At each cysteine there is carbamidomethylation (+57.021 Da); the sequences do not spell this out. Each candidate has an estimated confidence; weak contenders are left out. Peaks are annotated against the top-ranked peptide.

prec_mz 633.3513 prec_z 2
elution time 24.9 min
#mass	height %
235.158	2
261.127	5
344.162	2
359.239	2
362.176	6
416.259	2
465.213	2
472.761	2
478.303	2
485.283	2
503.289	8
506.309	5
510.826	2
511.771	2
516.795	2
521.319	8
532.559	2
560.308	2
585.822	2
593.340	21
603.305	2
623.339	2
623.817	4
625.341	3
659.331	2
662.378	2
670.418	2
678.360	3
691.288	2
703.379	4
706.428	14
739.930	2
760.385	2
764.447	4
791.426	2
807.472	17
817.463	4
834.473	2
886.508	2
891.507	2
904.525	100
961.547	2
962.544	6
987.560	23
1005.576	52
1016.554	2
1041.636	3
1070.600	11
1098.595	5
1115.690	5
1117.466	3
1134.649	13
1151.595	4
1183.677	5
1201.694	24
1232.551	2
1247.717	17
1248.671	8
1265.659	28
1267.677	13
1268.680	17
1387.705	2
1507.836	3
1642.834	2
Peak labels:
261.127,b2
344.162,b3-H2O
359.239,y3
362.176,b3
503.289,y9++
506.309,y4
593.340,y5
706.428,y6
760.385,b7
807.472,y7
886.508,y8-H2O
904.525,y8
987.560,y9-H2O
1005.576,y9
Call: LM[Oxidation]TPTLSFLAR, probability 99%
Molecular formula: C57H96N14O16S | Theoretical neutral mass: 1264.6849 Da | Error: +2.4 ppm | Backbone bonds with an ion: 7 of 10 | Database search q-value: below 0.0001 | From protein: MAP7 domain-containing protein 1 (Map7d1, A2AJI0) | Species: Mus musculus | Order taken from the database: L1-M2, L9-R11

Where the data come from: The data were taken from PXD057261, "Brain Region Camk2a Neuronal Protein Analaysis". Species sampled: Mus musculus. Sample details: extract: BONCAT-labelled protein enrichment (DBCO beads). Protease for the digest: trypsin. Instrument of acquisition: timsTOF Pro.